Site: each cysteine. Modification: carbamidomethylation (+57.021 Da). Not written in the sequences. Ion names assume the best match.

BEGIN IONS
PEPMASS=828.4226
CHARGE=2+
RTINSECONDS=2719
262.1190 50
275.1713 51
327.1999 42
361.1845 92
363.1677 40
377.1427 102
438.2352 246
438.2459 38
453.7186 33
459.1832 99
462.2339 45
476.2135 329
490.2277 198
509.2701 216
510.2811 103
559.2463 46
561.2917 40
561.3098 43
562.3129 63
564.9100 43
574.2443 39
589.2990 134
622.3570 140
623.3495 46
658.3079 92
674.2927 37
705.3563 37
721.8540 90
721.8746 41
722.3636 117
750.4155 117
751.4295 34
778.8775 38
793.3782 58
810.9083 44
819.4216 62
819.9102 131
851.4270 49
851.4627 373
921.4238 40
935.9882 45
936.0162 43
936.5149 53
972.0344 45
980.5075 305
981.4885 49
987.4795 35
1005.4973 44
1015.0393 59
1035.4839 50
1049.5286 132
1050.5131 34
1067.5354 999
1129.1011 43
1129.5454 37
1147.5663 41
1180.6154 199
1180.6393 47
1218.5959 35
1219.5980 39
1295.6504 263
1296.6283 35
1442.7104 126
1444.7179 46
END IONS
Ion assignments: y2+ +QK at 275.1713, y3+ +Y at 438.2352, y4+ +A at 509.2701, y5+ +L at 622.3570, y6+ +Q at 750.4155, y7+ +T at 851.4627, y8+ +E at 980.5075, y9+ +S at 1067.5354, y10+ +L at 1180.6154, y11+ +D at 1295.6504, y12+ +F at 1442.7104, y12++ at 721.8540, y13++ +N at 778.8775, b3+ +VNF at 361.1845, b4+ +D at 476.2135, b5+ +L at 589.2990, b10+ at 1147.5663, b11+ +A at 1218.5959, y9-H2O+ at 1049.5286, y9-NH3+ at 1050.5131, b4-NH3+ at 459.1832, b6-H2O+ at 658.3079, b10-H2O+ at 1129.5454, precursor-H2O++ at 819.4216, precursor-NH3++ at 819.9102, int(NF) at 262.1190, int(AYQ) at 363.1677, int(NFD) at 377.1427, int(NFDL) at 490.2277, b11+ 13C at 1219.5980
ID: VNFDLSETQLAYQK (confidence 99%)
Calculated mass: 1654.8203 Da
Error: +6.3 ppm
Matched intensity: 75%
Bonds covered: 12 of 13
Taxon: Candidatus Lokiarchaeum

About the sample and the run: Material from Candidatus Lokiarchaeum ossiferum was analysed. The sample: material: formaldehyde-crosslinked cell lysate; treatment: IgG beads (control); extract: immunoprecipitation, on-bead digest. Protein digestion was performed with trypsin. Tandem mass spectra were obtained on timsTOF HT.